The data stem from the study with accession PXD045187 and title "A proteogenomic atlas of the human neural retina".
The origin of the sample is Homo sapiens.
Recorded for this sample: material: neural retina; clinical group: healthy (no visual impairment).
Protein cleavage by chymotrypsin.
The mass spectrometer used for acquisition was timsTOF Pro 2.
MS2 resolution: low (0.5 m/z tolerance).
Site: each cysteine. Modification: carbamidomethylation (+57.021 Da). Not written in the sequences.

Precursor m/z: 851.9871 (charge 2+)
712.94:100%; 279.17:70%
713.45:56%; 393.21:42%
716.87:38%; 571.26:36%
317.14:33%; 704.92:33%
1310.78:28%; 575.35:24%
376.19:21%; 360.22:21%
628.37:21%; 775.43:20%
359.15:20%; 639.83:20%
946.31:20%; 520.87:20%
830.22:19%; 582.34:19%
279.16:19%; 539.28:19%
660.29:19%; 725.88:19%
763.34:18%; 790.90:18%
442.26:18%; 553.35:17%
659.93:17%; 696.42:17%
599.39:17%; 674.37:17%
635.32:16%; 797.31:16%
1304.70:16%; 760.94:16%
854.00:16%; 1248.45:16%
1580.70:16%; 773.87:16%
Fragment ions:
279.17: y2+ +PY
393.21: y3+ +N
635.32: y5+ +EI
716.87: y12++
599.39: b11++
1310.78: b12+ +I
712.94: b13++ +N
376.19: y3-NH3+
582.34: b6-H2O+
Call: IASQTVKKVIEINPY
Posterior probability: 65%
Observed mass: 1701.960 Da